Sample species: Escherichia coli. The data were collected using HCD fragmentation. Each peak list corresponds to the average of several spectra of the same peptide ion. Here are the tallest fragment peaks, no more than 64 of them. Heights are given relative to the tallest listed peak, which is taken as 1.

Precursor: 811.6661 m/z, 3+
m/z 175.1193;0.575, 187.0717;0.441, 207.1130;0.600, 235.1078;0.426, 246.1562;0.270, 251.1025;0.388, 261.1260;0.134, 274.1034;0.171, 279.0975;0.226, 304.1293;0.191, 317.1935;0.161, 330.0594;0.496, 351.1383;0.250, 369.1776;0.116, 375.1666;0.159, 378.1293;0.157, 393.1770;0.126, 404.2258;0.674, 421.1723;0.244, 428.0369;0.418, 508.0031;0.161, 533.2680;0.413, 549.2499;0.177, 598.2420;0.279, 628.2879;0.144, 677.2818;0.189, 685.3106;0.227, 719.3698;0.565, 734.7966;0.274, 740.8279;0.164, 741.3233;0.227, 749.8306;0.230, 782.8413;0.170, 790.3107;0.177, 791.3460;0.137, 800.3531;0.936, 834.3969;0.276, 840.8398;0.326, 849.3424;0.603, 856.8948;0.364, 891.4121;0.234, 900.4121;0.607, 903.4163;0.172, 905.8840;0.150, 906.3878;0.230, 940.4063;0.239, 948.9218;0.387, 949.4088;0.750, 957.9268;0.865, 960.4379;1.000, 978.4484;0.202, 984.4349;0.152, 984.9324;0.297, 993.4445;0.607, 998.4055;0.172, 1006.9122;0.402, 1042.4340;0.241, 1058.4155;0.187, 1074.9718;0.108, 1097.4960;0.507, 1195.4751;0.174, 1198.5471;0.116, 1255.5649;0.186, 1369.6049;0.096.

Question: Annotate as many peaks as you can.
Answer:
175.1193,y1
246.1562,y2
317.1935,y3
404.2258,y4
533.2680,y5
719.3698,y7
834.3969,y8
978.4484,y10
1195.4751,y11
598.2420,y11^2
677.2818,y13^2
849.3424,y16^2
905.8840,y17^2
949.4088,y18^2
1006.9122,y19^2
1042.4340,y20^2
187.0717,b2
421.1723,b4
903.4163,y9-H2O
960.4379,y10-H2O
790.3107,y15-NH3^2
998.4055,y19-NH3^2
393.1770,a4
207.1130,internal YA-CO
235.1078,internal YA
251.1025,internal DY-CO
274.1034,internal ADS
279.0975,internal DY
906.3878,y17^2 M+1

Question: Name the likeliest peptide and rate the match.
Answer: ADYADSLTENGTH(+79.97)GSDSVESAAR
ID confidence: 99%
Alternatives: none in contention